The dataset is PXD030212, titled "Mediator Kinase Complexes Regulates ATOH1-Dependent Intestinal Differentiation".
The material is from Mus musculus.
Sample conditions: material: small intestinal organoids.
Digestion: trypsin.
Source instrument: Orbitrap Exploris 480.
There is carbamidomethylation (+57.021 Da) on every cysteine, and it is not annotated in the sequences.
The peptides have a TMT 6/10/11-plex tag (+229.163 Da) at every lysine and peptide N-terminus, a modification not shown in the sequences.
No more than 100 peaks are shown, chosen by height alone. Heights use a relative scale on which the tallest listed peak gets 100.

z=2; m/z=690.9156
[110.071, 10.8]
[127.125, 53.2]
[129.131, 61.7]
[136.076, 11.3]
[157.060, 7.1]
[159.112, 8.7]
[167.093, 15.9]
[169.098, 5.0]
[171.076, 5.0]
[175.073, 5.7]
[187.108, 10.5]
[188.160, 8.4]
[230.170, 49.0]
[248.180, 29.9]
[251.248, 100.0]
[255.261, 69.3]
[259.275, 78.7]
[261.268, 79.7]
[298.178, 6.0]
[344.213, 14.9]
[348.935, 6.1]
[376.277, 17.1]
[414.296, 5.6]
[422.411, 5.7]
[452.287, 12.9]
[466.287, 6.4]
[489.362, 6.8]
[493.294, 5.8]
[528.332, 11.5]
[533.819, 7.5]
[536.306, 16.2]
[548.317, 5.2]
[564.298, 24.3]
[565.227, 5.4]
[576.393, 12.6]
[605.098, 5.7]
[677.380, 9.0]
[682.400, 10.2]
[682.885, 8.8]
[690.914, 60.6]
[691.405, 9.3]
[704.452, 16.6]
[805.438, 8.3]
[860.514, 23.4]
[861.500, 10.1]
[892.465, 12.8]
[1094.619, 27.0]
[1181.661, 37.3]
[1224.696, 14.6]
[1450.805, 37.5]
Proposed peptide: NVAYQSLK (0.75)
Observed mass: 1379.817 Da
Ions assigned: tag reporter = 127.125; tag reporter = 129.131; imm Y = 136.076; cleaved tag = 230.170; b1 = 344.213; y1 = 376.277; y2 = 489.362; y3 = 576.393; b4 = 677.380; parent-NH3^2+ = 682.400; parent^2+ = 690.914; y4 = 704.452; b5 = 805.438; b6 = 892.465